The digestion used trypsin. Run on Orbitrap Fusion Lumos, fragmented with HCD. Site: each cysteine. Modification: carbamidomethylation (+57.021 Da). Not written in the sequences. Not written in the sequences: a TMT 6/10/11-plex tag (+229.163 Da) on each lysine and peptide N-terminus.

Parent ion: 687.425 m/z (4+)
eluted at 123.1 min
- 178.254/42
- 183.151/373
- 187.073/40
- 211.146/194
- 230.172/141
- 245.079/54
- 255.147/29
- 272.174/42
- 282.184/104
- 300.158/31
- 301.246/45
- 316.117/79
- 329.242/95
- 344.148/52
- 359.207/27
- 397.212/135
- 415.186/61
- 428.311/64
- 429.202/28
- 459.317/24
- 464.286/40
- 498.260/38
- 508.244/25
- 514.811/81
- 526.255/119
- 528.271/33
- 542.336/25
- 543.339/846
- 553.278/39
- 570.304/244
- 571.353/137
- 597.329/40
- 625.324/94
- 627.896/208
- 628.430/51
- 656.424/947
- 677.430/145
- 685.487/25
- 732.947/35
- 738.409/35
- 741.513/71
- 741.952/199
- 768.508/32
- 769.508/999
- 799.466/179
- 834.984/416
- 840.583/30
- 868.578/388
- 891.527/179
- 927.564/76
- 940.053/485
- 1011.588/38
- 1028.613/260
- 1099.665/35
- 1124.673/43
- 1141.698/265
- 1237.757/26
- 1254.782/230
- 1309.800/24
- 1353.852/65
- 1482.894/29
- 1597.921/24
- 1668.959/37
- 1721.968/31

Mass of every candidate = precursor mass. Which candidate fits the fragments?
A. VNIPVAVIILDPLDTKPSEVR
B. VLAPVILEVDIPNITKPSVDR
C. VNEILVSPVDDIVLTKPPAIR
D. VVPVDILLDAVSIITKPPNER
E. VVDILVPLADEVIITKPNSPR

Candidate E, VVDILVPLADEVIITKPNSPR.

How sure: firm, 99%
Identified fragments:
b5: 769.51
b4: 656.42
b3: 543.34
y15^2+: 940.05
y13^2+: 834.98
b6: 868.58
int(PL-CO): 183.15
y8: 1141.70
y7: 1028.61
y5: 570.30
y9: 1254.78
y9^2+: 627.90
y11^2+: 741.95
int(PL): 211.15
y12^2+: 799.47
y14^2+: 891.53
y10^2+: 677.43
tag ion: 230.17
y8^2+: 571.35
int(PLAD): 397.21
int(PLADE): 526.26
int(PLA): 282.18
b1: 329.24
int(PLADEV): 625.32
y7^2+: 514.81
int(ADE): 316.12
y6: 927.56
a5: 741.51
y10: 1353.85
b2: 428.31
int(ADEV): 415.19
int(DE): 245.08
int(DEV): 344.15
a4: 628.43
a1: 301.25
y8-NH3: 1124.67
y2: 272.17
y6^2+: 464.29
int(AD): 187.07
y5-NH3: 553.28
y7-NH3: 1011.59
y13: 1668.96
y11-H2O^2+: 732.95
int(LAD): 300.16
a6: 840.58
y11: 1482.89
y2-NH3: 255.15
int(LADE): 429.20
y3: 359.21
y9-NH3: 1237.76
int(IITK): 685.49
int(TK): 459.32
y12: 1597.92